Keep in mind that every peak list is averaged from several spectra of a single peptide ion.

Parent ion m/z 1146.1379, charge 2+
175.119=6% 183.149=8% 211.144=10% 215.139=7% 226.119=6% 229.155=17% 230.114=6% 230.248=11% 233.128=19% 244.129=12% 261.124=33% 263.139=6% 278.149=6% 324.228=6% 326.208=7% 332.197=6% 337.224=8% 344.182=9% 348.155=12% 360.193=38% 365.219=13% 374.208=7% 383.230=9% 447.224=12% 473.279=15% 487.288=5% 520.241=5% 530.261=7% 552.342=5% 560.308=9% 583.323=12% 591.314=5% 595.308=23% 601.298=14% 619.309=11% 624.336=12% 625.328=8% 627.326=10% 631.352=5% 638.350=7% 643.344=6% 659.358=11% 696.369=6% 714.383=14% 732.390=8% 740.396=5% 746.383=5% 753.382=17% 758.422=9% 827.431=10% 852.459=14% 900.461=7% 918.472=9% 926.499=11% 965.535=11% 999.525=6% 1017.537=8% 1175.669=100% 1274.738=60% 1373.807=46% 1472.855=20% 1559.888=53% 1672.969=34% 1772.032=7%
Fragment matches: 183.15 -> internal PL-CO | 211.14 -> internal PL | 233.13 -> internal PY-CO | 261.12 -> internal PY | 263.14 -> internal YV | 324.23 -> internal PLL | 348.16 -> internal SPY | 360.19 -> internal PYV | 447.22 -> internal SPYV | 473.28 -> internal PYVL | 520.24 -> b5+ | 552.34 -> internal PLLVE | 591.31 -> a6+ | 601.30 -> b6-H2O+ | 619.31 -> b6+ | 624.34 -> y5+ | 659.36 -> internal PYVLW | 714.38 -> b7-H2O+ | 732.39 -> b7+ | 753.38 -> y6+ | 758.42 -> internal PYVLWV | 900.46 -> b8-H2O+ | 918.47 -> b8+ | 965.54 -> y8+ | 999.53 -> b9-H2O+ | 1017.54 -> b9+ | 1175.67 -> y10+ | 1274.74 -> y11+ | 1373.81 -> y12+ | 1559.89 -> y13+ | 1672.97 -> y14+ | 1772.03 -> y15+
Interpretation: ATSPYVLWVVPLLVENSLYK (very high)
Molecular formula: C111H171N23O29 | Backbone bonds with an ion: 9 of 19 | From protein: Dephospho-CoA kinase (coaE, P0A6I9) | Protein positions: 103-122 | Species: Escherichia coli

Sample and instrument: Sample species: Escherichia coli. The data were collected using HCD fragmentation.